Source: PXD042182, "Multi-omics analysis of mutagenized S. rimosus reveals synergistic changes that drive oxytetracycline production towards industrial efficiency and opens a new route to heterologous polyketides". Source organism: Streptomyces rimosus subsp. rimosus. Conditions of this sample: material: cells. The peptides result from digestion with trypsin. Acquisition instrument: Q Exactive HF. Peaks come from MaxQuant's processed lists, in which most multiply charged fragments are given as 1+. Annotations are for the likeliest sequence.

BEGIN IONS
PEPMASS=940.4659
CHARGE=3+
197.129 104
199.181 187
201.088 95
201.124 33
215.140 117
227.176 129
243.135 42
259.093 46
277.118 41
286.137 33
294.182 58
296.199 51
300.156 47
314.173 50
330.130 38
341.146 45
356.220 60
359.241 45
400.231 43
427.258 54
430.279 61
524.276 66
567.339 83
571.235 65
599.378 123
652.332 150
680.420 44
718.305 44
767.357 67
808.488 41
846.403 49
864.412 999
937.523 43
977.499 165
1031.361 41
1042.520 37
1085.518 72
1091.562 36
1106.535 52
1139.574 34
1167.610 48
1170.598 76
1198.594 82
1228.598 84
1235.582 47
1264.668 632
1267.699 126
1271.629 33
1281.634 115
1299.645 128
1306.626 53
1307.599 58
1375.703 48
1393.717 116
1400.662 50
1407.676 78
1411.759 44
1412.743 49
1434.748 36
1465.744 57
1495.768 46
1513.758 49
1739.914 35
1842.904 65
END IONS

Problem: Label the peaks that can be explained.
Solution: 294.182 (y2 +FK); 524.276 (y4 +TE); 652.332 (y6 +GA); 767.357 (y7 +D); 864.412 (y8 +P); 977.499 (y9 +I); 1106.535 (y10 +E); 1235.582 (y11 +E); 1306.626 (y12 +A); 1407.676 (y13 +T); 215.140 (b2 +IT); 1085.518 (b9); 1198.594 (b10 +L); 1299.645 (b11 +T); 1412.743 (b12 +L); 1513.758 (b13 +T); 1842.904 (b16 +AEE); 846.403 (y8-H2O); 197.129 (b2-H2O); 296.199 (b3-H2O); 1281.634 (b11-H2O); 1495.768 (b13-H2O); 1139.574 (b21-H2O 2+); 1170.598 (a10); 201.088 (int AE); 201.124 (int TV); 243.135 (int EI); 259.093 (int EE); 277.118 (int EF); 330.130 (int AEE); 341.146 (int PDGA); 571.235 (int PDGATE)

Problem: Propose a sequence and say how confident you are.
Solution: ITVETC[Carbamidomethyl]PHFLTLTAEEIPDGATEFK
P(correct): 0.99
Close rivals: none

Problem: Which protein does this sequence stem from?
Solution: allantoinase (allB, A0ABY3YXI9), residues 258 to 282.

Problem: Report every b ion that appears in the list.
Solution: b2, b9, b10, b11, b12, b13 and b16.

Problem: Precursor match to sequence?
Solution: Calculated m/z 940.4651 implies an error of +0.8 ppm.

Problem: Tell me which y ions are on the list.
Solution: y2, y4, y6, y7, y8, y9, y10, y11, y12 and y13.